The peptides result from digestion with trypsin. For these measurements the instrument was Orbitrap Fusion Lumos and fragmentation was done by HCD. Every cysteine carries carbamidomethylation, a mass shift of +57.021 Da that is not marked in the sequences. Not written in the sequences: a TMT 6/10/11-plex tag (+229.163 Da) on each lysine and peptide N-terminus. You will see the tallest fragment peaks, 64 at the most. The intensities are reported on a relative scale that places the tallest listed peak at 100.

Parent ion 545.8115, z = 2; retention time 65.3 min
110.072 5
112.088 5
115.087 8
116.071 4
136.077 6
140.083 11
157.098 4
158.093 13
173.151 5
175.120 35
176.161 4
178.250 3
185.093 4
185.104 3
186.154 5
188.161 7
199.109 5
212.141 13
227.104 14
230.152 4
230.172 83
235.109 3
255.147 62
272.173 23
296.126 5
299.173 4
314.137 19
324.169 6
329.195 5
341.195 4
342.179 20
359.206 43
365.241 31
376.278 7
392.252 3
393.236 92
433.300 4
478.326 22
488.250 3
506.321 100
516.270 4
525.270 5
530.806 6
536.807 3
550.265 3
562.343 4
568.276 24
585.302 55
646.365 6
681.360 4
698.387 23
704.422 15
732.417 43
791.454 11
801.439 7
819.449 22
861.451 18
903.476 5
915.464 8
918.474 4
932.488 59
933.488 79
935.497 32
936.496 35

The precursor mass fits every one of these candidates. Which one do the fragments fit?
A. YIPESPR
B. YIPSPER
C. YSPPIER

(A)

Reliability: 99%
Peak identities: 175.120 (y1 +R); 272.173 (y2 +P); 359.206 (y3 +S); 488.250 (y4 +E); 585.302 (y5 +P); 698.387 (y6 +I); 393.236 (b1 +Y); 506.321 (b2 +I); 732.417 (b4 +PE); 819.449 (b5 +S); 158.093 (y1-NH3); 255.147 (y2-NH3); 341.195 (y3-H2O); 342.179 (y3-NH3); 568.276 (y5-NH3); 681.360 (y6-NH3); 801.439 (b5-H2O); 365.241 (a1); 478.326 (a2); 704.422 (a4); 791.454 (a5); 536.807 (precursor-H2O 2+); 157.098 (internal-SP-CO); 185.093 (internal-SP); 199.109 (internal-PE-CO); 227.104 (internal-PE); 296.126 (internal-PES-H2O); 314.137 (internal-PES); 112.088 (R-NH3 immonium); 136.077 (Y immonium); 230.172 (tag ion)